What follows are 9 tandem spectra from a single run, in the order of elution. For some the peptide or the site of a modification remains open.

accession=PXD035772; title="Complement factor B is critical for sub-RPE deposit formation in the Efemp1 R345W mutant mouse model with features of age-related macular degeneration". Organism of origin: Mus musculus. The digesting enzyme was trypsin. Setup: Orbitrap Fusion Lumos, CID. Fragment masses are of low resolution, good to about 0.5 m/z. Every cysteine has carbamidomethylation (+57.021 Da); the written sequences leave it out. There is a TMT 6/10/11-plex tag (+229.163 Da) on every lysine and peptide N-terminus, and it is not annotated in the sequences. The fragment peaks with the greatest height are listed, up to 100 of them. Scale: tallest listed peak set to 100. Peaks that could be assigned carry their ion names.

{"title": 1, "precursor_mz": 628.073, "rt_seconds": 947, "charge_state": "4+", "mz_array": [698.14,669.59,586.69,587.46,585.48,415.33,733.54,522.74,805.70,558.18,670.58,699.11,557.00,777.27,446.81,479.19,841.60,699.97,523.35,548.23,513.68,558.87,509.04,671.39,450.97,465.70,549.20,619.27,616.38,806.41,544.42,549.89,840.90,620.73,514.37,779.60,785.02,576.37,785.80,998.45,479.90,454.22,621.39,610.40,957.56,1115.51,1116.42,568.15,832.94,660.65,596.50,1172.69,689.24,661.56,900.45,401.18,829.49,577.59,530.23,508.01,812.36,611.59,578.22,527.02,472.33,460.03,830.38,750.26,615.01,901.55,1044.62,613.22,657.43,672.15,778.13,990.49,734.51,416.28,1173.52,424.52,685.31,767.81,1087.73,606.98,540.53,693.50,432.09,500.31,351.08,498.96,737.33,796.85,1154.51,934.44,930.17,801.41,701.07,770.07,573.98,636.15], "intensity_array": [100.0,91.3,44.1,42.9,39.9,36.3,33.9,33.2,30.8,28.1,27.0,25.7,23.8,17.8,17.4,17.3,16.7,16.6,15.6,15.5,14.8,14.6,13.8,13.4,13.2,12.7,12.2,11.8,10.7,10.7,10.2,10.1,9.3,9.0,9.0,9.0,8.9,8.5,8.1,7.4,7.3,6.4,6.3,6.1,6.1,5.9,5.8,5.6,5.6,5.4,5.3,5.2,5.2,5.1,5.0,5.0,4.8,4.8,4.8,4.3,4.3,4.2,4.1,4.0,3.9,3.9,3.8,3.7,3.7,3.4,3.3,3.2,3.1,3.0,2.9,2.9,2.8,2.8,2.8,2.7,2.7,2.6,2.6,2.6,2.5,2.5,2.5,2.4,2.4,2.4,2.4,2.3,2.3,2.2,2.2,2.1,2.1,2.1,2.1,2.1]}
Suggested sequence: unidentified

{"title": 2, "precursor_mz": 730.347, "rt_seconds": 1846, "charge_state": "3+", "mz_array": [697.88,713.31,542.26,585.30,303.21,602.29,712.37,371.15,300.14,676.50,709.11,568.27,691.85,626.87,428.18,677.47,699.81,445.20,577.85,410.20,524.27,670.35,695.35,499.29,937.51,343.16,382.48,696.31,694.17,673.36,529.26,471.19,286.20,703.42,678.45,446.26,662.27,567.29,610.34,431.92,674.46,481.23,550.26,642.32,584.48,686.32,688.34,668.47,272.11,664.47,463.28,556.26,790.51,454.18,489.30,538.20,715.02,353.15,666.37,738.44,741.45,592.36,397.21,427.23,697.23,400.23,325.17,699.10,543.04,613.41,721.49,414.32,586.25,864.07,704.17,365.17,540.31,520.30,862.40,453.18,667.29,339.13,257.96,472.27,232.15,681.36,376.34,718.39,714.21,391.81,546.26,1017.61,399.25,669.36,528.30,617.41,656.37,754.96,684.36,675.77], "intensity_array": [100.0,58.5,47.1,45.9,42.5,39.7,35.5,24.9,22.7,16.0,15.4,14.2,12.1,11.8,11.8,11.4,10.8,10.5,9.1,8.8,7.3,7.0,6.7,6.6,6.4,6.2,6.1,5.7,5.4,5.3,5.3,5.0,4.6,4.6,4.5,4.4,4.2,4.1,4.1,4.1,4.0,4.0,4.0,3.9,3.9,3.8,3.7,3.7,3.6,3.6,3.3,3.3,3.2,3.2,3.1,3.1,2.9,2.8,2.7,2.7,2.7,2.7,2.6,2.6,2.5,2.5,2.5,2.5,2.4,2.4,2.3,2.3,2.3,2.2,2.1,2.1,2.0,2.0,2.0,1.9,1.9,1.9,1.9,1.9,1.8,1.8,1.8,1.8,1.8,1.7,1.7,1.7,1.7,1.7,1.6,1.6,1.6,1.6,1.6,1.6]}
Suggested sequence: none found

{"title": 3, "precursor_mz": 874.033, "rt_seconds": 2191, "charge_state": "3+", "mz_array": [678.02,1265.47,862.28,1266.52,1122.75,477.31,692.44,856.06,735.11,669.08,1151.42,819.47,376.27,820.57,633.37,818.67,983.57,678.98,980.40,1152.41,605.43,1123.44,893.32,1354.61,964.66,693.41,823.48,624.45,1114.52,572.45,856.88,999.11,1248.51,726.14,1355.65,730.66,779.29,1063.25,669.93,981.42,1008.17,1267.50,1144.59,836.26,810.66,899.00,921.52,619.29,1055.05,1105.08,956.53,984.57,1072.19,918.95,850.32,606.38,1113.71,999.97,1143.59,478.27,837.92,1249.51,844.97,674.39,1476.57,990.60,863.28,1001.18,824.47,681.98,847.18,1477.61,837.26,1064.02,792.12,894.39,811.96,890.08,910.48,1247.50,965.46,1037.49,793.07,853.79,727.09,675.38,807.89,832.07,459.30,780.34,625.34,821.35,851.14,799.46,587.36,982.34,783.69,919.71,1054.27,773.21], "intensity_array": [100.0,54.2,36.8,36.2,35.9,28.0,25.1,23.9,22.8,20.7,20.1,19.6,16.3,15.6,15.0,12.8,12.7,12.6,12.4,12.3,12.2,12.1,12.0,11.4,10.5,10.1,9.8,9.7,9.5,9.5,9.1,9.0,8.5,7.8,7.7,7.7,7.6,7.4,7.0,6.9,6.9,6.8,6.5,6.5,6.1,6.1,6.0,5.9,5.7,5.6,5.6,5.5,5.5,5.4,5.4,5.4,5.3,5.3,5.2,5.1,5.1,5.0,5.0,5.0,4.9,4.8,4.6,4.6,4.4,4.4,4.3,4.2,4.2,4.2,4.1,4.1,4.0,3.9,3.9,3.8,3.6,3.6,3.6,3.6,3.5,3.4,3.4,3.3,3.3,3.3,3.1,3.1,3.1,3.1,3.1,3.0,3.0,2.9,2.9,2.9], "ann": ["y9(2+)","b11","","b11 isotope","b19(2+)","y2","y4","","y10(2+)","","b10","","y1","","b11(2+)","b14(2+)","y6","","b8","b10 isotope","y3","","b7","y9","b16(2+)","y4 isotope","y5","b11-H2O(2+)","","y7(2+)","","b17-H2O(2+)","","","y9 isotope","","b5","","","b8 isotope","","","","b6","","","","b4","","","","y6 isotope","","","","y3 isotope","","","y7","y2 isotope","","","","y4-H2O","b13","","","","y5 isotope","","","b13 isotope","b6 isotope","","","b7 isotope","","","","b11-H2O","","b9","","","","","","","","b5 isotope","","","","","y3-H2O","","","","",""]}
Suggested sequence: DGGCCGGSGNNPNCCMSQTK via the M+1 peak
Confidence: 0.85
Competing matches: DGGCCGGSGNNPN(+0.98)CCMSQTK, probability 0.05
Deamidation and a 13C precursor both add about 1 Da.
Matched intensity: 60%
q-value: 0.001

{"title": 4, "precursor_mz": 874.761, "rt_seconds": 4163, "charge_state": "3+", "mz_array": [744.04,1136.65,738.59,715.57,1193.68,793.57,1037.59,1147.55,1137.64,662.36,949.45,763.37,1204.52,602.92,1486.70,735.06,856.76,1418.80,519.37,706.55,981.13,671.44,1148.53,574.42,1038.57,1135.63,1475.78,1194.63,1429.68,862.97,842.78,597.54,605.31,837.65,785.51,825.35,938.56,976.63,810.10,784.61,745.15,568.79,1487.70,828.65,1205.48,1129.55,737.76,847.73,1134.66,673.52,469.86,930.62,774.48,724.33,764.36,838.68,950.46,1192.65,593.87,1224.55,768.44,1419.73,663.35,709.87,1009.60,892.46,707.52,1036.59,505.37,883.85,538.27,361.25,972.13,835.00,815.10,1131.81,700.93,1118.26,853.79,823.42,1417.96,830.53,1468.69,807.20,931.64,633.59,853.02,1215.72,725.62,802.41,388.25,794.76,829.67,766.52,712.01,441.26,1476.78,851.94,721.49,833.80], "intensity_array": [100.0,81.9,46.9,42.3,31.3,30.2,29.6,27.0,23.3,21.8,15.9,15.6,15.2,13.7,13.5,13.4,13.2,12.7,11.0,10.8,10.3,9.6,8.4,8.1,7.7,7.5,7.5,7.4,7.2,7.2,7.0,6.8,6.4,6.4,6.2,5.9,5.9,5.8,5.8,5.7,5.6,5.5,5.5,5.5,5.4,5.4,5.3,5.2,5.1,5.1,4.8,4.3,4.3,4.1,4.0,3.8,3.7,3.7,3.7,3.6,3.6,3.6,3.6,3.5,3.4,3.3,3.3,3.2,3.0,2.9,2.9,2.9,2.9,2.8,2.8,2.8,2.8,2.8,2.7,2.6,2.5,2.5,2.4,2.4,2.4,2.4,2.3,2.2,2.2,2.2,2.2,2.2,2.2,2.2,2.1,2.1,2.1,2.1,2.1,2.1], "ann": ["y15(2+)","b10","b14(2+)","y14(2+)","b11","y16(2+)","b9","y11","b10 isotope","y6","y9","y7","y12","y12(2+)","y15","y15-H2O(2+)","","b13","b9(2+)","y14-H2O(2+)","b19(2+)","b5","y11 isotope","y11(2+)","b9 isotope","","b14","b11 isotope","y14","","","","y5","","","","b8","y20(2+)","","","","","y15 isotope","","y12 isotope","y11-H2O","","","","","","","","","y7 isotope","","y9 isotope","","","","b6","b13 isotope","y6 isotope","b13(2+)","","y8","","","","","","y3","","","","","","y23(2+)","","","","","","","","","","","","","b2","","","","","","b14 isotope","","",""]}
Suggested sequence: TGP(+15.99)P(+15.99)GPP(+15.99)GVVGPQGPTGETGPM(+15.99)GER
Confidence: 0.45
Competing matches: TGP(+15.99)P(+15.99)GPP(+15.99)GVVGPQGPTGETGP(+15.99)MGER, probability 0.20
Same sequence; the site is what is uncertain.

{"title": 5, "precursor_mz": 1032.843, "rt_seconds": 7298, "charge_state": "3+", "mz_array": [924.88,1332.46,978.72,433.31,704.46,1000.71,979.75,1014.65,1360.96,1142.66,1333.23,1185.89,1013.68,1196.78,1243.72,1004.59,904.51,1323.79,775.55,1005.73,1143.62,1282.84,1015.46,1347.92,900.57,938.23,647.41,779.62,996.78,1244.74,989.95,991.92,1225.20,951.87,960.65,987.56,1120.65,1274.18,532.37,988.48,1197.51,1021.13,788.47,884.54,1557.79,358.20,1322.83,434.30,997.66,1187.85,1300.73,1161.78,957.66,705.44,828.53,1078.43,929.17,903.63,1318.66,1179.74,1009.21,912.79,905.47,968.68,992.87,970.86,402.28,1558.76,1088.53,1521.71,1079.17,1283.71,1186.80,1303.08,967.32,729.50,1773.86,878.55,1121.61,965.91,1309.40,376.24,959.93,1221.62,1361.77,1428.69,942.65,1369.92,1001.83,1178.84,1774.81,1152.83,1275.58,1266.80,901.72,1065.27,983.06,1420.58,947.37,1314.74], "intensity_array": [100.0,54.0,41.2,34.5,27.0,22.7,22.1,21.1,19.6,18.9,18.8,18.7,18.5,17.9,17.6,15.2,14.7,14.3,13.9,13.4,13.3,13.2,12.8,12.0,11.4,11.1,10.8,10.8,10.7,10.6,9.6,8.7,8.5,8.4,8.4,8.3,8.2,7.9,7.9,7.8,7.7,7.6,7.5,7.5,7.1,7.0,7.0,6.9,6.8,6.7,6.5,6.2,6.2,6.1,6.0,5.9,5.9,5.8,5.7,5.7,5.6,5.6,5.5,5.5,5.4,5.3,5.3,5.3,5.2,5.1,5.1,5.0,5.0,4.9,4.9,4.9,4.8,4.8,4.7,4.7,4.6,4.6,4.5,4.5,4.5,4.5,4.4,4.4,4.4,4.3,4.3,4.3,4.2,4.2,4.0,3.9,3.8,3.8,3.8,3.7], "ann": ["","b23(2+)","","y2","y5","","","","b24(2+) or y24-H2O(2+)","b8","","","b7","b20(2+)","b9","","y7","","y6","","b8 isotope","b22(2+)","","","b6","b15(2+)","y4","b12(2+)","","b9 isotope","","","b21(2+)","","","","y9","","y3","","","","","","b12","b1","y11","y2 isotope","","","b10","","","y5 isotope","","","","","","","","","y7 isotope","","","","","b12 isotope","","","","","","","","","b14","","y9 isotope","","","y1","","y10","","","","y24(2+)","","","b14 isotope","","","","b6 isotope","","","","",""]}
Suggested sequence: QPANM(+15.99)ILETGQESETTSEEAGDVGK via the M+1 peak
Confidence: 0.80
Competing matches: QP(+15.99)ANMILETGQESETTSEEAGDVGK via the M+1 peak, probability 0.20
Same sequence; the site is what is uncertain.

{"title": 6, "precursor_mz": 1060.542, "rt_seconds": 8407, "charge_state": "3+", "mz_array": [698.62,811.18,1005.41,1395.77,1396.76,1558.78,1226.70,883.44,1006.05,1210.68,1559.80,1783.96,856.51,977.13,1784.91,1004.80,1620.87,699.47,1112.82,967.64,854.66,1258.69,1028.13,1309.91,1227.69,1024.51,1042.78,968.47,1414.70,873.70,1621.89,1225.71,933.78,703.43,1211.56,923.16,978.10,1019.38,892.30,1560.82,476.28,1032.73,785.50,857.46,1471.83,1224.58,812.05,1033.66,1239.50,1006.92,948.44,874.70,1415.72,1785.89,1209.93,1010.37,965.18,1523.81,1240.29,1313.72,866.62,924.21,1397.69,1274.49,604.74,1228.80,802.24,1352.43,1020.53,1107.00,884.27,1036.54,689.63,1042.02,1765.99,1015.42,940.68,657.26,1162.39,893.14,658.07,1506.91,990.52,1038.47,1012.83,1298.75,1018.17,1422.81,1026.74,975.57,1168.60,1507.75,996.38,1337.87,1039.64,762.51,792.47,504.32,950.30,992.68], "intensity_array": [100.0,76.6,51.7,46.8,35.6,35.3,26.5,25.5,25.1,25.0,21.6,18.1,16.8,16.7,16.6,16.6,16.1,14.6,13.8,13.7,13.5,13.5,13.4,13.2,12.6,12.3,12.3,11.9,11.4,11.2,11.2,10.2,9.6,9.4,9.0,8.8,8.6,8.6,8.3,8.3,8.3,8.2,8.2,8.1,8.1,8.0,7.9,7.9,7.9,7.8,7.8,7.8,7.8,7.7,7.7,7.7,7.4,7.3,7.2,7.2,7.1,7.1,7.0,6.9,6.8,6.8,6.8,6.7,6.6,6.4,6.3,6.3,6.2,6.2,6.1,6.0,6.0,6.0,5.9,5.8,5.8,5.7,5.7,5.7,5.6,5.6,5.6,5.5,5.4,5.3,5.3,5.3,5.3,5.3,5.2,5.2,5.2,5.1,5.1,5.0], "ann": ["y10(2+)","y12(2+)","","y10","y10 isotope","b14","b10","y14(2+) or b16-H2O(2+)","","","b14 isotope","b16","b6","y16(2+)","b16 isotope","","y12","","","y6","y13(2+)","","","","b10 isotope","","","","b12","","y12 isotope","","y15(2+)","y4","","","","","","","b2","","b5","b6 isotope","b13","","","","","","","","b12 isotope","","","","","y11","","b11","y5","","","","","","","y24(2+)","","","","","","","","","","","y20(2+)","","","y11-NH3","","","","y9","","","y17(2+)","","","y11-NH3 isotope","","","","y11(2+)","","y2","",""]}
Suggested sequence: M(+15.99)VPPDAPSSVSTGSPQPPSFTYAQQK via the M+1 peak
Confidence: 0.60
Competing matches: MVP(+15.99)PDAPSSVSTGSPQPPSFTYAQQK via the M+1 peak, probability 0.15; MVPP(+15.99)DAPSSVSTGSPQPPSFTYAQQK via the M+1 peak, probability 0.15
Same sequence; the site is what is uncertain.

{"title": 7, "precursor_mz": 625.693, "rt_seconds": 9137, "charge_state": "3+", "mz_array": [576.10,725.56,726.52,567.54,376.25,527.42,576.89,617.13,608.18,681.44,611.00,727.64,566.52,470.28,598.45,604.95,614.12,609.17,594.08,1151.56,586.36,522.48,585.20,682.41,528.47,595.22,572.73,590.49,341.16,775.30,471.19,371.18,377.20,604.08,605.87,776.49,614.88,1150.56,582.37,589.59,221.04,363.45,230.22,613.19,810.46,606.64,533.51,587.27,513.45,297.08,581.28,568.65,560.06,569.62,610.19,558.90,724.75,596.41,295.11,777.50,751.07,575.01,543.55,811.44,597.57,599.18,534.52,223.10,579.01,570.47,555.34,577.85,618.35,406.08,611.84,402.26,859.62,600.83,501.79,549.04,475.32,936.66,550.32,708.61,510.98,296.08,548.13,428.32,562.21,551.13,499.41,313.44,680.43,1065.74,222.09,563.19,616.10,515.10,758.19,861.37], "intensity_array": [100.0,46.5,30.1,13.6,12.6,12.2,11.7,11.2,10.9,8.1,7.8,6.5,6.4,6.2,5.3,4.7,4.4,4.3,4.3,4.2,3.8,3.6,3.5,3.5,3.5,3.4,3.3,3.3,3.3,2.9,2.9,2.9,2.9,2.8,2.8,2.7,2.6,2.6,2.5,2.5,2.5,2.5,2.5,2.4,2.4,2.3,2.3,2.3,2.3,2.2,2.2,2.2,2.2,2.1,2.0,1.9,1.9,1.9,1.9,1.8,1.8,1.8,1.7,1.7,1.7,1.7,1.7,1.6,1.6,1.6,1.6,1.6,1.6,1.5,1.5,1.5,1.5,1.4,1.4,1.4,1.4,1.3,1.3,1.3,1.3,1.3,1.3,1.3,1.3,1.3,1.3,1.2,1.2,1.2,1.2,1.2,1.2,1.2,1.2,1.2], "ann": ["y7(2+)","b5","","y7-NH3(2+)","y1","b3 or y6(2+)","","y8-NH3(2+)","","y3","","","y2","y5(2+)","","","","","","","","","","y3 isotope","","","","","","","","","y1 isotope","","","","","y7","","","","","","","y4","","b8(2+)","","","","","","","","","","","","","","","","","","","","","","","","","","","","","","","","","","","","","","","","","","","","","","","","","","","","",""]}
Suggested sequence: VVVVVPNEEDW(+3.99)K
Confidence: 0.90
Competing matches: none close
Matched intensity: 49%
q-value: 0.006

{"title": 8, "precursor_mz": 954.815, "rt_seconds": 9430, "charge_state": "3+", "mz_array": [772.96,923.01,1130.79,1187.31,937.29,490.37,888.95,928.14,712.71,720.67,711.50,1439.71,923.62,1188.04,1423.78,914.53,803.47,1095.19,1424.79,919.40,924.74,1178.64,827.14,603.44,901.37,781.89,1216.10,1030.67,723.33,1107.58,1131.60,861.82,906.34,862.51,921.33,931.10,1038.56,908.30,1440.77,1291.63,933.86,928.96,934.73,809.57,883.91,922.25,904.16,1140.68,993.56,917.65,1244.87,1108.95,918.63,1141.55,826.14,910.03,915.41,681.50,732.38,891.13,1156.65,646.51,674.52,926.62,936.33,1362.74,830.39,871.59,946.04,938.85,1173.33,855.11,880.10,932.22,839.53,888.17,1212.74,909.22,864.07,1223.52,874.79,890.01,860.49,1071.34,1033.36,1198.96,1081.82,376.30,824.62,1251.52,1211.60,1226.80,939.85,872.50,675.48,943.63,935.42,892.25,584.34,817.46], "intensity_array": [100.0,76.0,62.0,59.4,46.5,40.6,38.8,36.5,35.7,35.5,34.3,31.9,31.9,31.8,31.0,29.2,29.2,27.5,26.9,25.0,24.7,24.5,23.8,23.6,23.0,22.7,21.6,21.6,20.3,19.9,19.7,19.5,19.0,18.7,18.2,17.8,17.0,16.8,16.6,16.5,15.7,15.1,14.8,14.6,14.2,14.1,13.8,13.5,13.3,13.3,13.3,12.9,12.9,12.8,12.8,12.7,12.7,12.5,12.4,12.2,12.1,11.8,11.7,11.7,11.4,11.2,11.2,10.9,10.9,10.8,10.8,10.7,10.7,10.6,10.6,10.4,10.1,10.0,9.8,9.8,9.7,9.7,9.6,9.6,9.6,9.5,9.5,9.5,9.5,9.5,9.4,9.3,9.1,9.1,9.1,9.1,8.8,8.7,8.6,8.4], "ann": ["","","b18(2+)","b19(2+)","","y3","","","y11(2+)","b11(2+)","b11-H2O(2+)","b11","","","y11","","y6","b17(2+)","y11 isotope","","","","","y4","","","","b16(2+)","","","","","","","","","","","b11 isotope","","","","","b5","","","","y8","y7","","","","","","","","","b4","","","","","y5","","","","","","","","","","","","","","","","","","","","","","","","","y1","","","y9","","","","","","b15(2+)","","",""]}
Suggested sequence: SQHVQVEEGSEPDAFW(+3.99)EALGGK
Confidence: 0.90
Competing matches: none close
Matched intensity: 30%
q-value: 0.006

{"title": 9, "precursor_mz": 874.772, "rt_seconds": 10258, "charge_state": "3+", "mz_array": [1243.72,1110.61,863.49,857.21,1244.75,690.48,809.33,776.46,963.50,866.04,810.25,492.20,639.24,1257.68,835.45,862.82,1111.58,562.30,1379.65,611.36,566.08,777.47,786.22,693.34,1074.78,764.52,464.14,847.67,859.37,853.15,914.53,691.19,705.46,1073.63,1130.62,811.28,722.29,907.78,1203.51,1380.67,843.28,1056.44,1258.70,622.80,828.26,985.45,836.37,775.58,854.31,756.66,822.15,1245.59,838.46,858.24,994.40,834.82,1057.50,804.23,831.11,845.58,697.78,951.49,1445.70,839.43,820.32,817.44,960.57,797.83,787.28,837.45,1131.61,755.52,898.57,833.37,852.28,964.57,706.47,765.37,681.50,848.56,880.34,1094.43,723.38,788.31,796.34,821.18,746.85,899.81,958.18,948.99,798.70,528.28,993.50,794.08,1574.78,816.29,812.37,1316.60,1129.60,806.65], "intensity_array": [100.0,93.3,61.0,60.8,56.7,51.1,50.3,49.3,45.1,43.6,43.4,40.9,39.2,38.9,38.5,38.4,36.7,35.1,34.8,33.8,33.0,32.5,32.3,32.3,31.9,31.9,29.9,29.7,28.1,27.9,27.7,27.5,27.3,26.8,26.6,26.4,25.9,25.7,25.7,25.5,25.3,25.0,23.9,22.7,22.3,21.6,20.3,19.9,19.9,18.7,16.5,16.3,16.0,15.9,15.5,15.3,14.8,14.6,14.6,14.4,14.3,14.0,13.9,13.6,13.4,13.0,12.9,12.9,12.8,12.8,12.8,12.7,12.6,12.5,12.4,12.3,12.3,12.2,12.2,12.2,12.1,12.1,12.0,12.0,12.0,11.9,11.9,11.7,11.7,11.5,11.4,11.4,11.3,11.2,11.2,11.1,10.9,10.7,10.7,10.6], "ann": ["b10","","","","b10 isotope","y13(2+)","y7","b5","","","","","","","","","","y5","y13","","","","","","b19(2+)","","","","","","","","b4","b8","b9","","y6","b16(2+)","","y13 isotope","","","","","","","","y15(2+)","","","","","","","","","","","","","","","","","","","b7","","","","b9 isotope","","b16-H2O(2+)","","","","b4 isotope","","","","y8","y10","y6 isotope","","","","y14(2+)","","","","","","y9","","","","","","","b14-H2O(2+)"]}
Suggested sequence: DVAW(+3.99)APSIGLPTSTIASCSQDGR
Confidence: 0.85
Competing matches: none close
Matched intensity: 29%
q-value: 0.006